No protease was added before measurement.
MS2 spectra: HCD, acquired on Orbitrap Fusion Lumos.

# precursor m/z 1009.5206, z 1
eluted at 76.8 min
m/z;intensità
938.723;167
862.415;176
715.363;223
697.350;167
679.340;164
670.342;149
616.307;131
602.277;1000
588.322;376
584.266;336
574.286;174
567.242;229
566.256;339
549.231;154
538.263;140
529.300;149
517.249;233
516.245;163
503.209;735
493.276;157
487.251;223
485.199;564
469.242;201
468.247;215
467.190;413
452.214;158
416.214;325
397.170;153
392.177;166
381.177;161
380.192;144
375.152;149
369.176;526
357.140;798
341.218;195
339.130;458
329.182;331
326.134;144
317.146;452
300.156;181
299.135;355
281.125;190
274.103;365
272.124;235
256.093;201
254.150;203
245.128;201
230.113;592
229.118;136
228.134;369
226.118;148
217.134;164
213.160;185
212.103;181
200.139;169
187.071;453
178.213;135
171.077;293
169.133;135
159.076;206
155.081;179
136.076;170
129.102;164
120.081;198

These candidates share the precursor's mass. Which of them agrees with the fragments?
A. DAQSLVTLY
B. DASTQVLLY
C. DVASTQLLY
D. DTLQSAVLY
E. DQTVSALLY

Answer: B

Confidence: secure
Fragment ions:
m/z 602.277: b6
m/z 357.140: b4-18
m/z 503.209: b5
m/z 485.199: b5-18
m/z 187.071: b2
m/z 317.146: int STQ
m/z 274.103: b3
m/z 299.135: int STQ-18
m/z 584.266: b6-18
m/z 329.182: int TQV
m/z 416.214: int STQV
m/z 715.363: b7
m/z 159.076: a2
m/z 341.218: int QVL
m/z 574.286: a6
m/z 136.076: imm. Y
m/z 697.350: b7-18
m/z 375.152: b4